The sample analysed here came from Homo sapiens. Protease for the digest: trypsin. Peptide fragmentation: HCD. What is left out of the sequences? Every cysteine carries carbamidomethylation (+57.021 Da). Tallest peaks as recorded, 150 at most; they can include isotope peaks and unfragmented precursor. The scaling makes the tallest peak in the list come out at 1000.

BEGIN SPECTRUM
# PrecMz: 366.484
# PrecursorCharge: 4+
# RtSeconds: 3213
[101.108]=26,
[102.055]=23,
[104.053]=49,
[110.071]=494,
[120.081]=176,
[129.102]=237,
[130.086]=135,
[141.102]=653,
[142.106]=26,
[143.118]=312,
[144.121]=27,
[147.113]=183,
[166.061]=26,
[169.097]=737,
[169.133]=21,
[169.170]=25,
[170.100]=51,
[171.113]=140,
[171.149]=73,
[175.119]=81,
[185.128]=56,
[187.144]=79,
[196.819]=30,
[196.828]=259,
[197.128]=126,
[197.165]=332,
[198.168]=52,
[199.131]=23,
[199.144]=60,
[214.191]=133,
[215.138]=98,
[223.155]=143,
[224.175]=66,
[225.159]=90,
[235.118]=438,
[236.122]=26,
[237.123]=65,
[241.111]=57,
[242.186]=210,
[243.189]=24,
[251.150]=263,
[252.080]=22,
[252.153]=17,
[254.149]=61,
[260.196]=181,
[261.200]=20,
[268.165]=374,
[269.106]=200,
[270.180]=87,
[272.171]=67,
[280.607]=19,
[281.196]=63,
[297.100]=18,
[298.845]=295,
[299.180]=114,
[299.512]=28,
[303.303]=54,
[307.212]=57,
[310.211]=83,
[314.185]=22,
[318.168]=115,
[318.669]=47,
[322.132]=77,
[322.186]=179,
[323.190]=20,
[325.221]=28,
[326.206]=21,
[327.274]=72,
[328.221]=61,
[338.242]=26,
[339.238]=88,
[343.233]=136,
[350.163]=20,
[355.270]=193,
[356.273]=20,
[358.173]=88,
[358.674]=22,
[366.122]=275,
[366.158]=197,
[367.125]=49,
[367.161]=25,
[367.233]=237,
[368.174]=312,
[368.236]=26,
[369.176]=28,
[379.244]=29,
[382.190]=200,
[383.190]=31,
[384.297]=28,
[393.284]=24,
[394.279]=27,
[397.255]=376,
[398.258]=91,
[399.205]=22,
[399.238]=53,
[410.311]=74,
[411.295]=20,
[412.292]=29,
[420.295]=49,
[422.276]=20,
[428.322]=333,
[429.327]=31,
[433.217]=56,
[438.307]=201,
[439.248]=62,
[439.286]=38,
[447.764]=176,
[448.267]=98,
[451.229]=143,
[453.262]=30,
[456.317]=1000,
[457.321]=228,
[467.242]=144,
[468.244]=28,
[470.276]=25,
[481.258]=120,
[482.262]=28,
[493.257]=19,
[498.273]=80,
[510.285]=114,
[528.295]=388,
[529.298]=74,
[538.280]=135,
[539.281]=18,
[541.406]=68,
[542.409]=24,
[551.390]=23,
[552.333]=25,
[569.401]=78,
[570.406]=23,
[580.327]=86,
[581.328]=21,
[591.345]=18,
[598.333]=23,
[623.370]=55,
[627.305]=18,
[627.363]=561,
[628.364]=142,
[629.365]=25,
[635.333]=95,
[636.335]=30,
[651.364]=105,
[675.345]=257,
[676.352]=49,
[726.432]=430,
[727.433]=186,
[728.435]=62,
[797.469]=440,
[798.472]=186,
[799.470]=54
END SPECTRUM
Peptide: KLTLLPAVVMHLK
Certainty: 99%
Mods: none | Formula: C69H123N17O15S | Share of listed intensity explained: 56% | Bonds covered: 11 of 12 | Organism: Homo sapiens | Precursor neutral mass: 1461.907 Da | Residues the ladder does not order: K1-L2
Interpreted peaks: 101.108 a1+, 104.053 imm. M, 110.071 imm. H, 129.102 y1-H2O+, 130.086 y1-NH3+, 147.113 y1+, 199.131 y3++, 214.191 a2+, 224.175 b2-H2O+, 225.159 b2-NH3+, 242.186 b2+, 243.189 b2+ 13C, 260.196 y2+, 261.200 y2+ 13C, 268.165 internal-PAV, 270.180 internal-AVV, 298.845 y8+++, 299.180 y8+++ 13C, 299.512 y8+++ 13C2, 310.211 internal-LTL-H2O, 314.185 y5++, 325.221 b3-H2O+, 326.206 b3-NH3+, 328.221 internal-LTL, 343.233 b3+, 367.233 internal-PAVV, 368.174 internal-VMH, 368.236 internal-PAVV 13C, 369.176 internal-VMH 13C, 379.244 y3-H2O+, 382.190 internal-MHL, 383.190 internal-MHL 13C, 397.255 y3+, 398.258 y3+ 13C, 399.238 y7++, 428.322 a4+, 429.327 a4+ 13C, 438.307 b4-H2O+, 439.248 y8-NH3++, 439.286 b4-NH3+, 447.764 y8++, 448.267 y8++ 13C, 456.317 b4+, 457.321 b4+ 13C, 467.242 internal-VVMH, 468.244 internal-VVMH 13C, 481.258 internal-VMHL, 482.262 internal-VMHL 13C, 498.273 internal-PAVVM, 510.285 y4-H2O+, 528.295 y4+, 529.298 y4+ 13C, 541.406 a5+, 542.409 a5+ 13C, 551.390 b5-H2O+, 552.333 y10-NH3++, 569.401 b5+, 570.406 b5+ 13C, 627.363 y5+, 628.364 y5+ 13C, 629.365 y5+ 13C2, 635.333 internal-PAVVMH, 636.335 internal-PAVVMH 13C, 726.432 y6+, 727.433 y6+ 13C, 728.435 y6+ 13C2, 797.469 y7+, 798.472 y7+ 13C, 799.470 y7+ 13C2